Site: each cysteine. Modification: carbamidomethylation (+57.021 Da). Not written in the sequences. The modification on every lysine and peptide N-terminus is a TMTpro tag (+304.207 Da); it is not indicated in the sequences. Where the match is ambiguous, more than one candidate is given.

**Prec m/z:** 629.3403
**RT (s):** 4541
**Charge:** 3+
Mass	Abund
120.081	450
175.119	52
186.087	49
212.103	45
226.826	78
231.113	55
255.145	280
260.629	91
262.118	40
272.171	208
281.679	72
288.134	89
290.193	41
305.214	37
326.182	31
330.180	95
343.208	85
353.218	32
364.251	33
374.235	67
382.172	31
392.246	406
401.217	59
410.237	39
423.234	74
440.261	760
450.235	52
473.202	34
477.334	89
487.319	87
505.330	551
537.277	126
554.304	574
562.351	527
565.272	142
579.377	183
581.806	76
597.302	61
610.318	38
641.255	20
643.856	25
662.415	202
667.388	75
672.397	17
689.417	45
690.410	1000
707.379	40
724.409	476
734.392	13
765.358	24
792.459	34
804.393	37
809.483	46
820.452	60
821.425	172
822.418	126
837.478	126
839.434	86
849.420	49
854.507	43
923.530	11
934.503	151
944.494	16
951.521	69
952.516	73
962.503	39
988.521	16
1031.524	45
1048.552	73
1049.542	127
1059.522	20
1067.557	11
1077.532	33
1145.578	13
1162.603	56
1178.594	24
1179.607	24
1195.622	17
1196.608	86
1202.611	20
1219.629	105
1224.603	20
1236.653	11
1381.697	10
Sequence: SLGQFN[Ammonia-loss]LDGINPAPR
Posterior probability: 75%
Lower-ranked matches: none found
Precursor neutral mass: 1884.999 Da
Fragment assignments: 690.410: b(4) | 440.261: y(4) | 554.304: y(5) | 505.330: b(2) | 562.351: b(3) | 724.409: y(7) | 120.081: immonium F | 392.246: b(1) | 255.145: y(2)-NH3 | 272.171: y(2) | 662.415: a(4) | 821.425: y(8)-H2O | 1049.542: y(10) | 837.478: b(5) | 537.277: y(5)-NH3 | 1219.629: b(9) | 477.334: a(2) | 487.319: b(2)-H2O | 1196.608: y(11) | 839.434: y(8) | 343.208: y(3) | 667.388: y(6) | 423.234: y(4)-NH3 | 952.516: y(9) | 820.452: b(5)-NH3 | 1162.603: b(8) | 175.119: y(1) | 186.087: internal GQ | 809.483: a(5) | 1031.524: y(10)-H2O | 212.103: internal NP | 707.379: y(7)-NH3 | 305.214: whole tag | 473.202: internal FN[Ammonia-loss]LD | 364.251: a(1) | 326.182: y(3)-NH3 | 1179.607: y(11)-H2O 13C | 1178.594: y(11)-H2O | 672.397: b(4)-H2O | 1145.578: b(8)-NH3

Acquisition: Digestion: trypsin. The peptides were measured on Orbitrap Fusion Lumos.